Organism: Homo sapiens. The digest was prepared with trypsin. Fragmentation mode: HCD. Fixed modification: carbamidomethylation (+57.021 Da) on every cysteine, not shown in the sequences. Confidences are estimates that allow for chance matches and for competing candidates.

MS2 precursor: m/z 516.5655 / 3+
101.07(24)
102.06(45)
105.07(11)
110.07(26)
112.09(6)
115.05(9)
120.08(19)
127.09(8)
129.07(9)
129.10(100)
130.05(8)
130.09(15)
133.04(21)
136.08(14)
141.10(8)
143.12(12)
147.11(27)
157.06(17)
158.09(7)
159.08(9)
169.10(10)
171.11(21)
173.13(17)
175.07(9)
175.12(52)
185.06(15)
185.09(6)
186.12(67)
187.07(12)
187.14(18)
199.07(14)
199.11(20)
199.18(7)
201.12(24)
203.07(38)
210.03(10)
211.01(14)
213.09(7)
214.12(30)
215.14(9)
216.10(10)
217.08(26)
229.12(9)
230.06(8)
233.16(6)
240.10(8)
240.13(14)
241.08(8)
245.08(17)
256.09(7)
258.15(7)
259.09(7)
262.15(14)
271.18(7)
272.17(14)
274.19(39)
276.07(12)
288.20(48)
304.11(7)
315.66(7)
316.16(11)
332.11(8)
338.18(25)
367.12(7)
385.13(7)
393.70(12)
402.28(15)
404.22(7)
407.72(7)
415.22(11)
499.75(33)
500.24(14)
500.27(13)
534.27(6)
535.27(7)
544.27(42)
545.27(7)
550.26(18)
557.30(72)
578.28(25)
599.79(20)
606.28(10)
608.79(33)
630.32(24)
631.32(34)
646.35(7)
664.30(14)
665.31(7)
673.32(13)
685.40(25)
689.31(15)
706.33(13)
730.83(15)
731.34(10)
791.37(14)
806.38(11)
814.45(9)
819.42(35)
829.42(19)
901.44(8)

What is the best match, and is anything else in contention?
SN(deam)EEGSEEKGPEVR
Probability: 99%

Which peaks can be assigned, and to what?
immonium E 102.06, immonium R-17 112.09, y1-17 158.09, a2 175.07, y1 175.12, b2-18 185.06, b2 203.07, y2 274.19, a3 304.11, b3 332.11, y7(2+) 407.72, y10-18(2+) 535.27, y10(2+) 544.27, y5 557.30, y11-18(2+) 599.79, y11(2+) 608.79, y12(2+) 673.32, y6 685.40, y13(2+) 730.83